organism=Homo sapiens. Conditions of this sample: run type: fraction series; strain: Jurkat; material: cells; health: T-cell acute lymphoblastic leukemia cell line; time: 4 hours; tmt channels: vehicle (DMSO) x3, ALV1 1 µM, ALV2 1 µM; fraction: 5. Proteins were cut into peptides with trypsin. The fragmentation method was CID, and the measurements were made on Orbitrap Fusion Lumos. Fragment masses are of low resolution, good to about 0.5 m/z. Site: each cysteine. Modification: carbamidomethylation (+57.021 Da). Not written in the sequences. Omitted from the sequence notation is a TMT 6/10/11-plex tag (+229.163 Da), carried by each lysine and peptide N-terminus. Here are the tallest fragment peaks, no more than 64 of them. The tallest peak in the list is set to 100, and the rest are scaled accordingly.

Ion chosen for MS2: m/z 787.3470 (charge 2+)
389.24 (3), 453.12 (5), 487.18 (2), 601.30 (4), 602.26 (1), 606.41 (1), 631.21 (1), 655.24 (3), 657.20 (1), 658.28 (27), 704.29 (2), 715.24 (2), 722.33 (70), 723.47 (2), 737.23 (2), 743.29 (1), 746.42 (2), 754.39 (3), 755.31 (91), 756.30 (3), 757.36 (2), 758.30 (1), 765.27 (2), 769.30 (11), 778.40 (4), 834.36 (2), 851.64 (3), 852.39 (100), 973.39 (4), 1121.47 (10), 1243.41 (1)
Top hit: TTSSMDPGDM(ox)MR
ID confidence: 45%
Other possibilities: TTSSMDPGDMM(ox)R 45%
The peaks do not settle the modification site.
Protein: MAP/microtubule affinity-regulating kinase 3 (MARK3, P27448) | Protein's organism: Homo sapiens | Neutral mass: 1572.679 Da
Ion assignments for the leading candidate: b6 at 852.39; y6 at 722.33; b9 at 1121.47; y3 at 453.12; prec-H2O^2 at 778.40; b6-H2O at 834.36; y6 13C at 723.47